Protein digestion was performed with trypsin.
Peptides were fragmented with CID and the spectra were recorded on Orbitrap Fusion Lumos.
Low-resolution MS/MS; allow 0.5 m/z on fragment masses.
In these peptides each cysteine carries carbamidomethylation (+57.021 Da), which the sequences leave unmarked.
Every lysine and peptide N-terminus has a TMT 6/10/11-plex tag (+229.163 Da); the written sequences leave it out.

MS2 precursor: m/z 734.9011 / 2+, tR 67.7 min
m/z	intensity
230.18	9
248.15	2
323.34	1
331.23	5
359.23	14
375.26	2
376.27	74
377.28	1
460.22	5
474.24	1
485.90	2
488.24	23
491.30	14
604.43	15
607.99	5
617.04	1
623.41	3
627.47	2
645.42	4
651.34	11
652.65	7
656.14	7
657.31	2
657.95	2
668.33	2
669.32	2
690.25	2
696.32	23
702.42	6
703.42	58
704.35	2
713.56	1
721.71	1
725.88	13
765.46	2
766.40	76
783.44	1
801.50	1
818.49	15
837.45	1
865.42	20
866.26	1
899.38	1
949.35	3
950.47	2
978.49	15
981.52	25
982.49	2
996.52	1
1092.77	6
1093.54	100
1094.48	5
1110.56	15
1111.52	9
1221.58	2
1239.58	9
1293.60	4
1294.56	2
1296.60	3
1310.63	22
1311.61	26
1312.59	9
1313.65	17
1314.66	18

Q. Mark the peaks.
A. {"a1": 331.23, "b1": 359.23, "y1": 376.27, "y1 iso1": 377.28, "a2": 460.22, "b2": 488.24, "y2": 491.30, "y3": 604.43, "a3": 623.41, "b3": 651.34, "y4": 703.42, "y4 iso1": 704.35, "parent-H2O++": 725.88, "b4": 766.40, "y5": 818.49, "b5": 865.42, "b5 iso1": 866.26, "b6": 978.49, "y6": 981.52, "y6 iso1": 982.49, "b7": 1093.54, "b7 iso1": 1094.48, "y7": 1110.56, "y7 iso1": 1111.52}

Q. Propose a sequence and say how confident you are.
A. EEYDVLDK 99%

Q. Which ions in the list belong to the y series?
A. y1, y2, y3, y4, y5, y6 and y7.

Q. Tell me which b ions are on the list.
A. b1, b2, b3, b4, b5, b6 and b7.

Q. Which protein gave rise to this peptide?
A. T-cell surface glycoprotein CD3 zeta chain (CD247, P20963), residues 81 to 88.